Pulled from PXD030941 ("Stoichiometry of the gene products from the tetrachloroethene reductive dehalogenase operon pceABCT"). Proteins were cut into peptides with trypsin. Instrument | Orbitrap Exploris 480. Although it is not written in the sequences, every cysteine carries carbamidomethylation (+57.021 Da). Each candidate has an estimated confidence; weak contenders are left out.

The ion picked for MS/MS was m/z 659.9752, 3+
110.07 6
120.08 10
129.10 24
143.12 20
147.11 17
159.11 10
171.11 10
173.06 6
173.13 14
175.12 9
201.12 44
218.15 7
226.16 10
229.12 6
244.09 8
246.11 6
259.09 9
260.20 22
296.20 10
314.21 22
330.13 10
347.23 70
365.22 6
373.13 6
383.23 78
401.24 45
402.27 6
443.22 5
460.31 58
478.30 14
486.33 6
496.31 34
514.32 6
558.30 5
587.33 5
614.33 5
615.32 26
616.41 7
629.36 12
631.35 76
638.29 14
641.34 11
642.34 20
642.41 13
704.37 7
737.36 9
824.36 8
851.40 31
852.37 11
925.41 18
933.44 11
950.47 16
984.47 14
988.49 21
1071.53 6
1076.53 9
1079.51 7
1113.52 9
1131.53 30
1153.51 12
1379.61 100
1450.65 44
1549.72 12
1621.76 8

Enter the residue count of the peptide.
Its length is 17 residues.

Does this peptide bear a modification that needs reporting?
None to report.

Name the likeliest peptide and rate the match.
GLEEVAPEEVTSHQHCR (99%)

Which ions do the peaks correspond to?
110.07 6 immonium H
120.08 10 unknown
129.10 24 unknown
143.12 20 a2
147.11 17 unknown
159.11 10 unknown
171.11 10 b2
173.06 6 unknown
173.13 14 unknown
175.12 9 y1
201.12 44 unknown
218.15 7 unknown
226.16 10 unknown
229.12 6 unknown
244.09 8 unknown
246.11 6 unknown
259.09 9 unknown
260.20 22 unknown
296.20 10 unknown
314.21 22 unknown
330.13 10 unknown
347.23 70 unknown
365.22 6 unknown
373.13 6 unknown
383.23 78 unknown
401.24 45 unknown
402.27 6 unknown
443.22 5 unknown
460.31 58 unknown
478.30 14 unknown
486.33 6 unknown
496.31 34 unknown
514.32 6 unknown
558.30 5 unknown
587.33 5 unknown
614.33 5 unknown
615.32 26 unknown
616.41 7 unknown
629.36 12 unknown
631.35 76 unknown
638.29 14 unknown
641.34 11 unknown
642.34 20 unknown
642.41 13 unknown
704.37 7 unknown
737.36 9 unknown
824.36 8 y6
851.40 31 unknown
852.37 11 unknown
925.41 18 y7
933.44 11 unknown
950.47 16 unknown
984.47 14 unknown
988.49 21 unknown
1071.53 6 unknown
1076.53 9 unknown
1079.51 7 unknown
1113.52 9 unknown
1131.53 30 unknown
1153.51 12 y9
1379.61 100 y11
1450.65 44 y12
1549.72 12 y13
1621.76 8 unknown